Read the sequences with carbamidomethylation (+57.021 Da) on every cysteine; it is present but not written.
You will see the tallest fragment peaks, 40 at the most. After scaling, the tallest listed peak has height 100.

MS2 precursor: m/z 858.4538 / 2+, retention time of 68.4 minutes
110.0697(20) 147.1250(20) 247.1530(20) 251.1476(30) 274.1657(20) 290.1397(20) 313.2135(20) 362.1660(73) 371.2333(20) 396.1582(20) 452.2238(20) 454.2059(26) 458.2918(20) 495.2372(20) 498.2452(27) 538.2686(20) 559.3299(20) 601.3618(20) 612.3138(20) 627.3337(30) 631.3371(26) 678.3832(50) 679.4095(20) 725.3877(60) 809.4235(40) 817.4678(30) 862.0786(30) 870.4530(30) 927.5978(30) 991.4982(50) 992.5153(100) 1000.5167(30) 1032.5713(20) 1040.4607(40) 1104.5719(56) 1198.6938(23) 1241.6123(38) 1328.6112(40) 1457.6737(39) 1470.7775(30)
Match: VFDLHLSSWLEELK
Conf.: 0.90
Mods: none | Formula: C81H122N18O23 | Intensity explained: 33% | Measured neutral mass: 1714.893 Da | Order taken from the database: V1-F2, L10-K14
Assignments:
mz,ion
631.3371,y5
817.4678,y6 +W
991.4982,y8 +SS
1104.5719,y9 +L
1241.6123,y10 +H
247.1530,b2 +VF
362.1660,b3 +D
612.3138,b5 +LH
725.3877,b6 +L
371.2333,y3-H2O
110.0697,imm(H)

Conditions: enzyme=trypsin.